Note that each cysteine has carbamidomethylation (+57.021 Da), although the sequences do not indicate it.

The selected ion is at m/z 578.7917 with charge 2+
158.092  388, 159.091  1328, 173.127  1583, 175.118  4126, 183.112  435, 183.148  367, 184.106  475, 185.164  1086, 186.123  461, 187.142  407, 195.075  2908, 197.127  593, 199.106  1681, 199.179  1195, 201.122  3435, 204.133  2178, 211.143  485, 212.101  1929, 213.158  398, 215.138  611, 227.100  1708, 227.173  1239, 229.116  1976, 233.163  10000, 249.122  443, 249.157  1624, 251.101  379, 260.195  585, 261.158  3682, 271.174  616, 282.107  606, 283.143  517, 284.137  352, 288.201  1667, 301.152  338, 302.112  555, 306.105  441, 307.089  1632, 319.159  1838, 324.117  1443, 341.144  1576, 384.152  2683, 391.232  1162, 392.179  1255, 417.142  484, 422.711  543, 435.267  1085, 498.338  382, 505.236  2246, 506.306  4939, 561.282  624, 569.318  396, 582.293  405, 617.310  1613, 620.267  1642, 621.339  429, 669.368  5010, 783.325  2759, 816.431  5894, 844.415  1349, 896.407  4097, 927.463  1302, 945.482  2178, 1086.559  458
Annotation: 175.118 -> y1 +R; 288.201 -> y2 +L; 435.267 -> y3 +F; 506.306 -> y4 +A; 669.368 -> y5 +Y; 816.431 -> y6 +F; 945.482 -> y7 +E; 212.101 -> b2 +NP; 341.144 -> b3 +E; 158.092 -> y1-NH3; 271.174 -> y2-NH3; 927.463 -> y7-H2O; 195.075 -> b2-NH3; 324.117 -> b3-NH3; 184.106 -> a2
Call: NPEFYAFLR
Match probability: 99%
Elemental formula: C56H77N13O14
Bond coverage: 7 of 8
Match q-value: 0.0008
Precursor neutral mass: 1155.569 Da
Residues whose order the peaks leave open: N1-P2

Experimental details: Proteolysis: trypsin. Note that the instrument was Q Exactive.